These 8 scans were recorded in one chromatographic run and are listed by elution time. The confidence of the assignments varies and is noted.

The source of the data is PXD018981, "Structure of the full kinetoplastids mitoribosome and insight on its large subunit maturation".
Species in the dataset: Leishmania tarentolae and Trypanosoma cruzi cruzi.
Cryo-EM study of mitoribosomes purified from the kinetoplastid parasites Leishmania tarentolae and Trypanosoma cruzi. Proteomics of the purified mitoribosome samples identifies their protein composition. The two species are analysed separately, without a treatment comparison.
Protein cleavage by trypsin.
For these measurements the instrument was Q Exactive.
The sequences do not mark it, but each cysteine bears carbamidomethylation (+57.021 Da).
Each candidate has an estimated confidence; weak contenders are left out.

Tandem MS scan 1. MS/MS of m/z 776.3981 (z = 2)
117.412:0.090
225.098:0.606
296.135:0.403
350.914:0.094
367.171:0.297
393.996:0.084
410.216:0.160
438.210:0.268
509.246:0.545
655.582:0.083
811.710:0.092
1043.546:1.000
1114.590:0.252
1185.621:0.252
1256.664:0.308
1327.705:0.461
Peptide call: SHAAAAPVVSGEAAASR
Estimated confidence: strong, 90%
Precursor mass error: +1.0 ppm
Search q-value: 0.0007
Measured neutral mass: 1550.782 Da
Residues the ladder does not order: S1-H2, P7-R17
Fragment matches:
m/z 225.098: b2
m/z 296.135: b3
m/z 367.171: b4
m/z 410.216: a5
m/z 438.210: b5
m/z 509.246: b6
m/z 1043.546: y11
m/z 1114.590: y12
m/z 1185.621: y13
m/z 1256.664: y14
m/z 1327.705: y15

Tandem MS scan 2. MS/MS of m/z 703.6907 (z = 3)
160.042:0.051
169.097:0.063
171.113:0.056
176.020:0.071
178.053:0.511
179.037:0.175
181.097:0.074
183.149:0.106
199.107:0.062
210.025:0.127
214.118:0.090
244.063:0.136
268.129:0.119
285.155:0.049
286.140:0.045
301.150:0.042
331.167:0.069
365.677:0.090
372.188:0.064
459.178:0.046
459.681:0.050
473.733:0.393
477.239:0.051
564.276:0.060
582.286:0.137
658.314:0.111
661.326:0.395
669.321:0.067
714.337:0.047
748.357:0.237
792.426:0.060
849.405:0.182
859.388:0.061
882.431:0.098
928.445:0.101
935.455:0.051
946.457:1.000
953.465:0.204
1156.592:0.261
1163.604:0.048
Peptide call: AAAASPSTGPAAPIPTSPSTSGGR
Estimated confidence: very strong, 99%
Precursor mass error: +0.2 ppm
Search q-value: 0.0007
Measured neutral mass: 2108.050 Da
Residues the ladder does not order: P6-G9, P10-A11, P13-I14, T20-R24
Fragment matches:
m/z 169.097: int(PA)
m/z 171.113: int(PT-CO)
m/z 181.097: int(PT-H2O)
m/z 199.107: int(PT)
m/z 214.118: b3
m/z 268.129: int(PST-H2O)
m/z 285.155: b4
m/z 286.140: int(PST)
m/z 301.150: int(AAAS)
m/z 331.167: y7^2+
m/z 365.677: y8-H2O^2+
m/z 372.188: b5
m/z 473.733: y10^2+
m/z 477.239: y5
m/z 564.276: y6
m/z 661.326: y7
m/z 714.337: b9
m/z 748.357: y8
m/z 849.405: y9
m/z 882.431: b11
m/z 928.445: y10-H2O
m/z 935.455: b12-H2O
m/z 946.457: y10
m/z 953.465: b12
m/z 1156.592: y12
m/z 1163.604: b14

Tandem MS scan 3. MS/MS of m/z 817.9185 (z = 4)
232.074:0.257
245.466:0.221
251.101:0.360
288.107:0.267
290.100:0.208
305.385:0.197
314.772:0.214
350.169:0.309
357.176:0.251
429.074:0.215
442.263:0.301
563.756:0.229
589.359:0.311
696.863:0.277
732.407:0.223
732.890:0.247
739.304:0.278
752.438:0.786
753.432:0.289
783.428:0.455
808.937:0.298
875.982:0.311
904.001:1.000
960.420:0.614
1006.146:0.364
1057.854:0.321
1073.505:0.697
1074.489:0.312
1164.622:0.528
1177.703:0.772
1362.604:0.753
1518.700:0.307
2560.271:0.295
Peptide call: AYQLMHSEISSDVGIACIDPSKLPGHSKVK isolated at M+1
Estimated confidence: strong, 90%
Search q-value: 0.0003
Measured neutral mass: 3267.645 Da (M+1 peak)
Residues the ladder does not order: A1-E8, S10-D12, I15-A16, C17-D19, P20-L23, P24-K30
Fragment matches:
m/z 232.074: int(AC)
m/z 290.100: int(SSD)
m/z 589.359: y11^2+
m/z 752.438: y7
m/z 783.428: y14^2+
m/z 904.001: y17^2+
m/z 960.420: b8
m/z 1073.505: b9
m/z 1177.703: y11
m/z 1362.604: b12
m/z 1518.700: b14

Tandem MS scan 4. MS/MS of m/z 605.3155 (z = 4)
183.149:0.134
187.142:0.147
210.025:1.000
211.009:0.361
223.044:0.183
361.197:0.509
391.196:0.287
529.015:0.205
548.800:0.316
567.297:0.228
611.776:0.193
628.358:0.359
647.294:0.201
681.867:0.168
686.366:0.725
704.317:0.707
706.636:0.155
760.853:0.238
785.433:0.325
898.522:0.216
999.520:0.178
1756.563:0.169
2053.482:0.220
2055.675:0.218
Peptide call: RVSSHPAGGGN[Deamidated]GGSANLLVPLDWR
Estimated confidence: moderate, 80%
Not ruled out: something unlisted (very weak, 20%)
Measured neutral mass: 2417.233 Da
Fragment matches:
m/z 361.197: y2
m/z 567.297: b5
m/z 611.776: b14^2+
m/z 647.294: b15^2+
m/z 686.366: y5
m/z 704.317: b16^2+
m/z 760.853: b17^2+
m/z 785.433: y6
m/z 898.522: y7

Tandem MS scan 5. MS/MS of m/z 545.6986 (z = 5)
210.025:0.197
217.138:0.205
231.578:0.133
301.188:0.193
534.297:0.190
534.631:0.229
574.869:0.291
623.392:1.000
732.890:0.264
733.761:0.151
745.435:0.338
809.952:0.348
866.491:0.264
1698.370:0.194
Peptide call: VAFIDPFAMLEDEPPAVKRPAKPGK isolated at M+1
Estimated confidence: strong, 90%
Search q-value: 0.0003
Measured neutral mass: 2723.457 Da (M+1 peak)
Residues the ladder does not order: V1-M9, D12-E13, P15-K22, P23-K25
Fragment matches:
m/z 301.188: y3
m/z 574.869: y11^2+
m/z 623.392: y12^2+
m/z 745.435: y14^2+
m/z 809.952: y15^2+
m/z 866.491: y16^2+

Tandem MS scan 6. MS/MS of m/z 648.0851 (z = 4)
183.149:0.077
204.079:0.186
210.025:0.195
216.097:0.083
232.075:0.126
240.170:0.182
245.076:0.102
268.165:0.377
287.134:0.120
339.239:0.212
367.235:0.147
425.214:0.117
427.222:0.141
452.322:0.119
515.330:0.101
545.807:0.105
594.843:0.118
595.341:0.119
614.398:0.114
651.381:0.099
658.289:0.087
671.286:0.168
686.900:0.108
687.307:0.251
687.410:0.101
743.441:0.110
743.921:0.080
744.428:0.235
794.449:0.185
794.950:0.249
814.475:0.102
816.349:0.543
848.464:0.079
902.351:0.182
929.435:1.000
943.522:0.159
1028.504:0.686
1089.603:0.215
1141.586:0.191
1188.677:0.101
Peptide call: CAPTLDEDVTNALVGALAKNEKMK isolated at M+1
Estimated confidence: strong, 90%
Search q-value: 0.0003
Measured neutral mass: 2588.311 Da (M+1 peak)
Residues the ladder does not order: C1-A2, P3-D6, E7-D8, G15-L17, A18-K24
Fragment matches:
m/z 204.079: a2
m/z 232.075: b2
m/z 287.134: int(TNA)
m/z 594.843: y11^2+
m/z 595.341: y11^2+ iso1
m/z 651.381: y12^2+
m/z 658.289: b6
m/z 671.286: int(PTLDED)
m/z 686.900: y13^2+
m/z 743.921: y14^2+
m/z 744.428: y14^2+ iso1
m/z 794.449: y15^2+
m/z 794.950: y15^2+ iso1
m/z 848.464: y7
m/z 902.351: b8
m/z 943.522: y8-H2O
m/z 1089.603: y10
m/z 1188.677: y11

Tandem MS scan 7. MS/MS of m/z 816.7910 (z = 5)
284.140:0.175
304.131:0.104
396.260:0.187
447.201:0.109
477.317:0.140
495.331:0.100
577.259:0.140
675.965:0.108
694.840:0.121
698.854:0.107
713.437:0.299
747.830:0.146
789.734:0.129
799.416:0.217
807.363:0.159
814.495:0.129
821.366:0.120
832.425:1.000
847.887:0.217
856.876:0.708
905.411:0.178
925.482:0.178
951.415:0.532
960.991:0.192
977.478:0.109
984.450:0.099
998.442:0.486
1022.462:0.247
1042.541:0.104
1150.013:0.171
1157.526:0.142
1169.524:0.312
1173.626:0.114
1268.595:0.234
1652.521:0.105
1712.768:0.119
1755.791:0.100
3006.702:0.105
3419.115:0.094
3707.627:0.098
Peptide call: GPN[Deamidated]GASAGVAAQHSQCFAPWYASVPGLKVFAPYNSEDAR isolated at M+1
Estimated confidence: moderate, 80%
Not ruled out: something unlisted (very weak, 20%)
Measured neutral mass: 4078.919 Da (M+1 peak)
Fragment matches:
m/z 284.140: int(PW)
m/z 396.260: int(PGLK)
m/z 495.331: int(PGLKV)
m/z 577.259: y5
m/z 698.854: y12^2+
m/z 747.830: b16^2+
m/z 789.734: y21^3+
m/z 821.366: b17^2+
m/z 832.425: y15^2+
m/z 847.887: b18-H2O^2+
m/z 856.876: b18^2+
m/z 905.411: b19^2+
m/z 925.482: y17^2+
m/z 951.415: y8
m/z 960.991: y18^2+
m/z 998.442: b20^2+
m/z 1022.462: y9
m/z 1042.541: y19^2+
m/z 1150.013: b23-H2O^2+
m/z 1169.524: y10
m/z 1268.595: y11
m/z 1712.768: b18

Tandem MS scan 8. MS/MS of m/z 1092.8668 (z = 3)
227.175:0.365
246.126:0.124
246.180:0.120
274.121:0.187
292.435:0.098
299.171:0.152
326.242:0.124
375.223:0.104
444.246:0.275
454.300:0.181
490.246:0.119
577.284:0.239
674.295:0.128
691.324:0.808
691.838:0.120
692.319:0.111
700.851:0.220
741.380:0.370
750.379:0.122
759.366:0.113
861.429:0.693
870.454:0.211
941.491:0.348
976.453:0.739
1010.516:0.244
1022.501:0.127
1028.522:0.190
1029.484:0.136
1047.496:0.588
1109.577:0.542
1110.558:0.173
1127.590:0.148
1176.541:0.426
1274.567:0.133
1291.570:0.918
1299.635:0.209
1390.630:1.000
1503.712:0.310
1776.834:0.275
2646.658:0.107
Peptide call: IIVQTGEEASVGDTVCLIVDEADGINSDEVK isolated at M+1
Estimated confidence: weak, 50%
Not ruled out: ILVQTGEEASVGDTVCLIVDEADGINSDEVK isolated at M+1 (weak, 50%)
Measured neutral mass: 3275.579 Da (M+1 peak)
Fragment matches (top candidate):
m/z 227.175: b2
m/z 246.126: int(CL-CO)
m/z 246.180: y2
m/z 274.121: int(CL)
m/z 326.242: b3
m/z 375.223: y3
m/z 454.300: b4
m/z 490.246: y4
m/z 577.284: y5
m/z 674.295: y6-NH3
m/z 691.324: y6
m/z 861.429: y8
m/z 870.454: b8
m/z 941.491: b9
m/z 976.453: y9
m/z 1010.516: b10-H2O
m/z 1028.522: b10
m/z 1029.484: y10-H2O
m/z 1047.496: y10
m/z 1109.577: b11-H2O
m/z 1110.558: b11-NH3
m/z 1127.590: b11
m/z 1176.541: y11
m/z 1291.570: y12
m/z 1299.635: b13
m/z 1390.630: y13
m/z 1503.712: y14
m/z 1776.834: y16